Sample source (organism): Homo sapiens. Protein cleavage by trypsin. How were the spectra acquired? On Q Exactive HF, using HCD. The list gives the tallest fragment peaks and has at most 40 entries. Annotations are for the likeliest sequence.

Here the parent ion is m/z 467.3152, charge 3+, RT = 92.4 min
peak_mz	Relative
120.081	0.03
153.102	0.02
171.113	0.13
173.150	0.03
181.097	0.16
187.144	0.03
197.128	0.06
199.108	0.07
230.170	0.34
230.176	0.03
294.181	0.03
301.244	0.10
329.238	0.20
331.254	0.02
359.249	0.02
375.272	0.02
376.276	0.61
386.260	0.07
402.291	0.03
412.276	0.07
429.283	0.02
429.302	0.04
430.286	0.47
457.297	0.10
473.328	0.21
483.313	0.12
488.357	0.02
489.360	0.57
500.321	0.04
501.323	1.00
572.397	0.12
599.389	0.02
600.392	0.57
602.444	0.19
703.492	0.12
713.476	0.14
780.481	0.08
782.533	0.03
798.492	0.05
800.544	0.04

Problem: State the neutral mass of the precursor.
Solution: It is 1398.924 Da, since (m/z − 1.00728) × 3 gives that value.

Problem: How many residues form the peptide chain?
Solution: A total of 9 residues.

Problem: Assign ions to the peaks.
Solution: 376.276 -> y1 +K[TMT6plex]; 489.360 -> y2 +L; 602.444 -> y3 +L; 703.492 -> y4 +T; 800.544 -> y5 +P; 329.238 -> b1 +[TMT6plex]-V; 430.286 -> b2 +T; 501.323 -> b3 +A; 600.392 -> b4 +V; 798.492 -> b6 +PT; 359.249 -> y1-NH3; 782.533 -> y5-H2O; 412.276 -> b2-H2O; 483.313 -> b3-H2O; 780.481 -> b6-H2O; 301.244 -> a1; 402.291 -> a2; 473.328 -> a3; 572.397 -> a4; 171.113 -> int AV; 181.097 -> int PT-H2O; 197.128 -> int VP; 199.108 -> int PT; 230.170 -> whole tag

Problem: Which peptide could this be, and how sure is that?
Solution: [TMT6plex]-VTAVPTLLK[TMT6plex] - secure, 99%

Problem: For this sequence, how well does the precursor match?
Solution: Expected m/z 467.3145; deviation +1.6 ppm.

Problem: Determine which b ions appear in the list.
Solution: b1, b2, b3, b4 and b6.

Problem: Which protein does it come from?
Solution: Thioredoxin domain-containing protein 17 (TXNDC17, Q9BRA2), residues 90 to 98.

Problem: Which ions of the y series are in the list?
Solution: y1, y2, y3, y4 and y5.